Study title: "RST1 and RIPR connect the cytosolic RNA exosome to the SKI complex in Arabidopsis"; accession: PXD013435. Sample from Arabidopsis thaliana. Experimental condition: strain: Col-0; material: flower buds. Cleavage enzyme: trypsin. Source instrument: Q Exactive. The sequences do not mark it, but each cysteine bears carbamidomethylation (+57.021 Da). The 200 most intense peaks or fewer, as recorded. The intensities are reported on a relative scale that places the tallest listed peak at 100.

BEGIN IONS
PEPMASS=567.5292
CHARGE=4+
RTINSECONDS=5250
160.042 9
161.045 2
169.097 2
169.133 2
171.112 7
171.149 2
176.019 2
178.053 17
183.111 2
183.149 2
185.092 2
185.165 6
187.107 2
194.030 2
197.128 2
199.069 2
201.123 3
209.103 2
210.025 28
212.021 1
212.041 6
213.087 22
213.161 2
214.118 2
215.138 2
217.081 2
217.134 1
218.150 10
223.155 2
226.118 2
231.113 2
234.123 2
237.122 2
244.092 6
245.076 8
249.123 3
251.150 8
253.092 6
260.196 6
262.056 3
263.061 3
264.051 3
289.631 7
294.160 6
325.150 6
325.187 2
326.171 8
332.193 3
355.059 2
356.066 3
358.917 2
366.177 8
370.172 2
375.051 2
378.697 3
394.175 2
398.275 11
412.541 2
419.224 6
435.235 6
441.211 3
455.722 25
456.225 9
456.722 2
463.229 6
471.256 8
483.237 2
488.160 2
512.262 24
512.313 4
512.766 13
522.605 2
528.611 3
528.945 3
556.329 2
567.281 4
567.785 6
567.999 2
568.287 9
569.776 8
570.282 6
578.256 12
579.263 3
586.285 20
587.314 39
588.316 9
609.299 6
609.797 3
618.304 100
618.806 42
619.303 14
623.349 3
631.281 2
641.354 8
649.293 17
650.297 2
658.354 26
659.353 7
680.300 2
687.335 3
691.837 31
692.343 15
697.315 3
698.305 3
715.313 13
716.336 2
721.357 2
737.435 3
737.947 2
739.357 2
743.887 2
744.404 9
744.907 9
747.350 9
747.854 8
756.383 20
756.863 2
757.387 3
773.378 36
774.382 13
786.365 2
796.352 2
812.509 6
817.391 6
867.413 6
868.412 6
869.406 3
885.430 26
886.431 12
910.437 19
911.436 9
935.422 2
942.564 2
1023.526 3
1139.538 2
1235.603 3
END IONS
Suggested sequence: GIKVNEDEFPDLHDAPASNAK (99%)
Formula: C98H151N27O35
Calculated mass: 2266.0866 Da
Error: +0.5 ppm
Explained intensity: 73%
Cleavages seen: 16 of 20
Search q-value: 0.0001
Neutral mass: 2266.088 Da
Assigned peaks: y2 +AK 218.150, y3 +N 332.193, y4 +S 419.224, y6 +PA 587.314, y6²⁺ 294.160, y7 +A 658.354, y8 +D 773.378, y9 +H 910.437, y9²⁺ 455.722, y10 +L 1023.526, y10²⁺ 512.262, y11²⁺ +D 569.776, y12 +P 1235.603, y12²⁺ 618.304, y12³⁺ 412.541, y13²⁺ +F 691.837, y17²⁺ 935.422, b2 +GI 171.112, b4 +KV 398.275, b5 +N 512.313, b6 +E 641.354, b7 +D 756.383, b7²⁺ 378.697, b8 +E 885.430, y2-NH3 201.123, y5-NH3²⁺ 237.122, y12-H2O²⁺ 609.299, y14-H2O²⁺ 747.350, b6-H2O 623.349, b7-NH3 739.357, b8-H2O 867.413, int. AP 169.097, int. PD-CO 185.092, int. PD 213.087, int. VN 214.118, int. ED-CO 217.081, int. LH-CO 223.155, int. NE 244.092, int. ED 245.076, int. LH 251.150, int. HD 253.092, int. PDL 326.171, int. DLH 366.177, int. PASN 370.172, int. PASNA 441.211, int. PDLH 463.229, int. KVNE 471.256, int. NEDE 488.160, int. PDLHD 578.256, int. PDLHDA 649.293, y9²⁺ iso1 456.225, y9²⁺ iso2 456.722, y10²⁺ iso1 512.766, y11²⁺ iso1 570.282, int. PDLHD iso1 579.263, y6 iso1 588.316, y12-H2O²⁺ iso1 609.797, y12²⁺ iso1 618.806, y12²⁺ iso2 619.303, int. PDLHDA iso1 650.297, y7 iso1 659.353, y13²⁺ iso1 692.343, y14-H2O²⁺ iso1 747.854, b7 iso1 757.387, y8 iso1 774.382, b8-H2O iso1 868.412, b8 iso1 886.431, y9 iso1 911.436